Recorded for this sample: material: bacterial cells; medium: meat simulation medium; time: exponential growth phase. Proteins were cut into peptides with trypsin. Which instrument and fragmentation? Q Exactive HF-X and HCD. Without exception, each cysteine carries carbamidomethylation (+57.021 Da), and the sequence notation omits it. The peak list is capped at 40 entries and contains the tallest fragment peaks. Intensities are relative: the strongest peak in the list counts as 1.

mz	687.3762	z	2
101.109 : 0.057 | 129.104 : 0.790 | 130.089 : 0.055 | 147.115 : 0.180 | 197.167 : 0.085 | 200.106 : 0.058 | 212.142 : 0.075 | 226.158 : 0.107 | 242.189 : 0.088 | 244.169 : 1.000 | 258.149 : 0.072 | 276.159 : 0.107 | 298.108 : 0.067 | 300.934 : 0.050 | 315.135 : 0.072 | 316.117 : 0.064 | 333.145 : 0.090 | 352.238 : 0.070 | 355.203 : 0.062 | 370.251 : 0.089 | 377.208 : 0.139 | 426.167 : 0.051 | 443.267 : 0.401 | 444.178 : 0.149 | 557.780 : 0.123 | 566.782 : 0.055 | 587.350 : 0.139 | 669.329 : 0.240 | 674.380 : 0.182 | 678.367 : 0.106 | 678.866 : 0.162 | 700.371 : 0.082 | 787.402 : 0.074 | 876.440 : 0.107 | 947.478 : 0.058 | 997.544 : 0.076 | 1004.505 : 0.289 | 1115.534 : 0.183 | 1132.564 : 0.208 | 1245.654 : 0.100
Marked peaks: y1-18 (129.104), y10 (1004.505), y11 (1132.564), y11-17 (1115.534), y6 (674.380), y1 (147.115), precursor-17(2+) (678.866), y3 (377.208), y5 (587.350), y11-18(2+) (557.780), y8 (876.440), y2 (276.159), precursor-18(2+) (678.367), y12 (1245.654), b3 (370.251), b2 (242.189), b7 (700.371), b10 (997.544), b8 (787.402), y2-18 (258.149), b3-18 (352.238), y9 (947.478), a1 (101.109), y1-17 (130.089), y11(2+) (566.782)
What it could be:
#1 KIQGASDSPLTEK, 0.99
Precursor error: +13.1 ppm; Bond coverage: 10 of 12; Measured neutral mass: 1372.738 Da